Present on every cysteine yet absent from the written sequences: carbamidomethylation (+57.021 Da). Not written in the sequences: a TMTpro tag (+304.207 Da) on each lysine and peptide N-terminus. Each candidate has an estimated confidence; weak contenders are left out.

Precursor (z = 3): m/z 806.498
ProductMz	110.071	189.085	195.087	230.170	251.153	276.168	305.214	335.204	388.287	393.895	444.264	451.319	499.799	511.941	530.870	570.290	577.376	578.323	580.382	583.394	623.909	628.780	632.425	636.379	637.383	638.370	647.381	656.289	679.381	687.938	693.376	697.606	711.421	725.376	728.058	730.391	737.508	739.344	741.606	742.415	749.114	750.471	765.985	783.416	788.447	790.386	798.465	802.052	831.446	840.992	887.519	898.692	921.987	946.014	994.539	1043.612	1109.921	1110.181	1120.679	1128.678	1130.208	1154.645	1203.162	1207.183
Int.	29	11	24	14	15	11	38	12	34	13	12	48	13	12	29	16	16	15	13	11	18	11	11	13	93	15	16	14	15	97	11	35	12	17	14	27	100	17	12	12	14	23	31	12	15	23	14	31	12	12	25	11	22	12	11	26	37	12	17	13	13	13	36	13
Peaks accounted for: 451.319 (y1 +K); 637.383 (y3 +GE); 750.471 (y4 +L); 887.519 (y5 +H); 444.264 (y5++); 1043.612 (y7 +VG); 679.381 (y9++ +WQ); 840.992 (y12++ +PLL); 737.508 (b1 +K); 530.870 (b4++ +PLL); 623.909 (b5++ +W); 687.938 (b6++ +Q); 765.985 (b8++ +VG); 1154.645 (y8-NH3); 195.087 (int. GH); 110.071 (immonium H); 305.214 (whole tag)
Best hit: KPLLWQVGHLGEK (0.99)
Modified residues: only the fixed ones
Chemical formula: C95[13C]21H188N22[15N]6O26
Matched intensity: 45%
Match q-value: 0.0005
Precursor neutral mass: 2416.472 Da
Residues whose order the peaks leave open: P2-L4, V7-G8, G11-E12

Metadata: The origin of the sample is Homo sapiens. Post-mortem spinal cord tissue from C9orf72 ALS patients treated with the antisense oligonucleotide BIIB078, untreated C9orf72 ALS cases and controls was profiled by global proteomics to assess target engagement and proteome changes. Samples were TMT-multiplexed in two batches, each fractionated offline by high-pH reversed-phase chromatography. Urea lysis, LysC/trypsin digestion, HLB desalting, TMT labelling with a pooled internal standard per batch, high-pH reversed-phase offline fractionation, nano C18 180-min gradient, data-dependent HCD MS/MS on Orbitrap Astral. Conditions of this sample: run type: fraction series; material: spinal cord tissue; extract: high-pH reversed-phase peptide fraction; fraction: 49. The digest was prepared with trypsin. Instrument: Orbitrap Astral (fragmentation by HCD).